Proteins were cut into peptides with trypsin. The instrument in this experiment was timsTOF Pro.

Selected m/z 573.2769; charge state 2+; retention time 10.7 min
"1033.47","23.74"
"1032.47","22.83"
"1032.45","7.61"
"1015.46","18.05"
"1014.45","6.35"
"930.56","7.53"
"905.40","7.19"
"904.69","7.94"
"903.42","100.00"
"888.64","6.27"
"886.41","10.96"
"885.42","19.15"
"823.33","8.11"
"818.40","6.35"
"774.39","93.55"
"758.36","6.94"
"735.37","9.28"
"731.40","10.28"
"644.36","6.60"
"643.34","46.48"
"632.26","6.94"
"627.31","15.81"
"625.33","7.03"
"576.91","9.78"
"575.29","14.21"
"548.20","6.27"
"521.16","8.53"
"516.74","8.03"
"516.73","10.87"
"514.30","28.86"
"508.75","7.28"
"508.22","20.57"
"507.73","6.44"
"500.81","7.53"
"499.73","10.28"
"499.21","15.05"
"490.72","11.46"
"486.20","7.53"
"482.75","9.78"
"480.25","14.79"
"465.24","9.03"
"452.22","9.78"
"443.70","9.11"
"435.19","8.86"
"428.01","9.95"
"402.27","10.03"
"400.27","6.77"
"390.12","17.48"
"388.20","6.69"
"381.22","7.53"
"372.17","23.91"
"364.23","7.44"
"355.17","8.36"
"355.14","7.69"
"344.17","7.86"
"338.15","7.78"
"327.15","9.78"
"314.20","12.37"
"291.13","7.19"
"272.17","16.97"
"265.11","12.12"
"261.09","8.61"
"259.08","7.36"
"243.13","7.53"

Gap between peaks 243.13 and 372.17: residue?
They sit 129.04 apart, and that matches glutamate (E) (residue mass 129.04).

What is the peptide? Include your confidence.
{"LEEMENKPR": "99%"}

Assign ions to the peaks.
b(2)+: 243.13
int(EM): 261.09
y(2)+: 272.17
a(3)+: 344.17
b(3)+: 372.17
y(3)+: 400.27
y(7)-NH3++: 443.70
y(7)++: 452.22
y(8)-H2O++: 507.73
y(8)-NH3++: 508.22
y(4)+: 514.30
y(8)++: 516.74
y(5)-H2O+: 625.33
b(5)+: 632.26
y(5)+: 643.34
y(6)+: 774.39
y(7)-H2O+: 885.42
y(7)-NH3+: 886.41
y(7)+: 903.42
y(8)-H2O+: 1014.45
y(8)-NH3+: 1015.46
y(8)+: 1032.47
y(8)+ isotope: 1033.47

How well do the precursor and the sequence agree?
-13.4 ppm, based on a calculated m/z of 573.2846.

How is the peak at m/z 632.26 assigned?
m/z 632.26 corresponds to b(5)+, i.e. the first 5 residues (LEEME), charge 1+.

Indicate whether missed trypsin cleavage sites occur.
None present.